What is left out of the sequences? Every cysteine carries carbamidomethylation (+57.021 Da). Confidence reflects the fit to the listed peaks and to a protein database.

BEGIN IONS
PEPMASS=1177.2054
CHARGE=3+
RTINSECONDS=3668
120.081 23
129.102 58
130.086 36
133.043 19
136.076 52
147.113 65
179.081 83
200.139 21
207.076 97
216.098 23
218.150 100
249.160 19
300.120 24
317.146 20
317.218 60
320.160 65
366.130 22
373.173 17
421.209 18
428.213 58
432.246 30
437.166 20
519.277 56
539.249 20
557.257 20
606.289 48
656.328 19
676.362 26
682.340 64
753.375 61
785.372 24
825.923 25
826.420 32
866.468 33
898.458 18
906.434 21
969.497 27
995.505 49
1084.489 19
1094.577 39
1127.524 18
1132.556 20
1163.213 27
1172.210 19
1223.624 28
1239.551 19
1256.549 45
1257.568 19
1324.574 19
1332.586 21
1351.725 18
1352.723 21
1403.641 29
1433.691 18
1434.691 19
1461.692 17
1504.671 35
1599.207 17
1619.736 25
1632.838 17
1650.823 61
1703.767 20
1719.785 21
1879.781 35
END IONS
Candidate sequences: {"[+43.0058]-YLTNAYSRDEFTNTCPSDKEVEIAYSDVAK": "99%"}
Mods: carbamylation on the N-terminus
Chemical formula: C152H229N39O56S
Calculated mass: 3528.5991 Da
Precursor mass error: -1.3 ppm
Explained intensity: 83%
Protein: Chloride intracellular channel protein 4 (CLIC4, Q9Y696)
Location: 220-249
Stretches of unproven order: N4-A5, Y6-D9, N13-T14, P16-D18
Identified fragments: {"imm F": 120.08, "y1-H2O": 129.10, "y1-NH3": 130.09, "imm C(cam)": 133.04, "imm Y": 136.08, "y1": 147.11, "a1": 179.08, "y2-H2O": 200.14, "b1": 207.08, "int. TN": 216.10, "y2": 218.15, "int. PSD": 300.12, "int. TNT": 317.15, "y3": 317.22, "b2": 320.16, "int. YSD": 366.13, "int. DKE": 373.17, "b3": 421.21, "int. PSDK": 428.21, "y4": 432.25, "int. AYSD": 437.17, "y5": 519.28, "int. PSDKE": 557.26, "b5": 606.29, "int. PSDKEV": 656.33, "y12++": 676.36, "y6": 682.34, "y7": 753.38, "y15++": 825.92, "y15++ iso1": 826.42, "y8": 866.47, "y9": 995.51, "y10": 1094.58, "b9": 1127.52, "y11": 1223.62, "b10-NH3": 1239.55, "b10": 1256.55, "b22++": 1332.59, "y12": 1351.73, "y12 iso1": 1352.72, "b11": 1403.64, "b12": 1504.67, "y15-H2O": 1632.84, "y15": 1650.82, "b14": 1719.79, "b15": 1879.78}

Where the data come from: Organism of origin: Homo sapiens. Experimental condition: clinical group: histologically normal; time: fetal; material: ovary; extract: basic reversed-phase peptide fractionation; method: basic reversed-phase fractionation, LTQ Orbitrap Elite; fraction: 06. Cleavage enzyme: trypsin. Dissociation method: HCD.